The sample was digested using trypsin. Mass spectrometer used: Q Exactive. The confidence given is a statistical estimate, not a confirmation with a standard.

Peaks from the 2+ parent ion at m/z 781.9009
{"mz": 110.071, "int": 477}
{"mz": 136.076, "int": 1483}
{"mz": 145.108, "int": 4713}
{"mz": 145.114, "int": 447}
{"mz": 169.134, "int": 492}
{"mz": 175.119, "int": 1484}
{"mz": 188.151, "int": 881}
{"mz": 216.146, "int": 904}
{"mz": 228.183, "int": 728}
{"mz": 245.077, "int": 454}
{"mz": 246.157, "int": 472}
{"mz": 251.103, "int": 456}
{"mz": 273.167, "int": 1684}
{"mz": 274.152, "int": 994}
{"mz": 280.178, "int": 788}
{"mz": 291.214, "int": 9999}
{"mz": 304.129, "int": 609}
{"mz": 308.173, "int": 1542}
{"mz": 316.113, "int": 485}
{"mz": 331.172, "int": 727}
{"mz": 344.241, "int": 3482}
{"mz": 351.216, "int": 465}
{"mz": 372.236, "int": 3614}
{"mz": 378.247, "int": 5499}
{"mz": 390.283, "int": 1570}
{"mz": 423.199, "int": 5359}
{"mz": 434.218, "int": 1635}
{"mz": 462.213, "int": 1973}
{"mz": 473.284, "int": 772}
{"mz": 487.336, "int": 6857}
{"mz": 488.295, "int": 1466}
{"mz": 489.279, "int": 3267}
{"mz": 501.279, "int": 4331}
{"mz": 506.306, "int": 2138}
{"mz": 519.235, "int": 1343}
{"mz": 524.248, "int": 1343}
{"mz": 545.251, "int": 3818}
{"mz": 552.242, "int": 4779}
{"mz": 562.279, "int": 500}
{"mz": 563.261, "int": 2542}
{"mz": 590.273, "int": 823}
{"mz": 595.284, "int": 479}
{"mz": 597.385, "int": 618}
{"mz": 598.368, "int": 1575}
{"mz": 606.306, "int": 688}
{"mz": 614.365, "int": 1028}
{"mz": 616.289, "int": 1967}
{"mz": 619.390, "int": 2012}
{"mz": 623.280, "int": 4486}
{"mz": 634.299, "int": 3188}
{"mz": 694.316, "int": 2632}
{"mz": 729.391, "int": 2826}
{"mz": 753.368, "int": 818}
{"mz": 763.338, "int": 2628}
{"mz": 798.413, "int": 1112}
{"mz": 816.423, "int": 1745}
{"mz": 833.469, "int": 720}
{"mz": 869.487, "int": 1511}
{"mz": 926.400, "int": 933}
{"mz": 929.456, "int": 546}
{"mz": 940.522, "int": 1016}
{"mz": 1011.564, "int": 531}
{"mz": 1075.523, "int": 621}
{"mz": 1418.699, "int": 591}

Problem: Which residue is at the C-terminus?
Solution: Lysine, i.e. K.

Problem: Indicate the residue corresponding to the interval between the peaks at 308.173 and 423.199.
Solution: The spacing of 115.026 matches aspartate (D), whose residue mass is 115.027.

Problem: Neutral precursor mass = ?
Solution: Neutral mass = 2 × (m/z − 1.00728) = 1561.787 Da.

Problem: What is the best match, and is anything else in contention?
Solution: (itraq4)-YDEAASYIQSK(itraq4)
Confidence: secure

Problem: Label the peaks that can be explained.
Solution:
  136.076 imm. Y
  145.108 cleaved tag
  245.077 internal DE
  251.103 internal SY
  280.178 a(1)
  291.214 y(1)
  308.173 b(1)
  316.113 internal DEA
  378.247 y(2)
  423.199 b(2)
  488.295 y(3)-H2O
  489.279 y(3)-NH3
  506.306 y(3)
  524.248 a(3)
  552.242 b(3)
  595.284 a(4)
  619.390 y(4)
  623.280 b(4)
  694.316 b(5)
  763.338 b(6)-H2O
  869.487 y(6)
  926.400 b(7)-H2O
  940.522 y(7)
  1011.564 y(8)

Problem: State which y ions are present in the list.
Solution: y1, y2, y3, y4, y6, y7 and y8.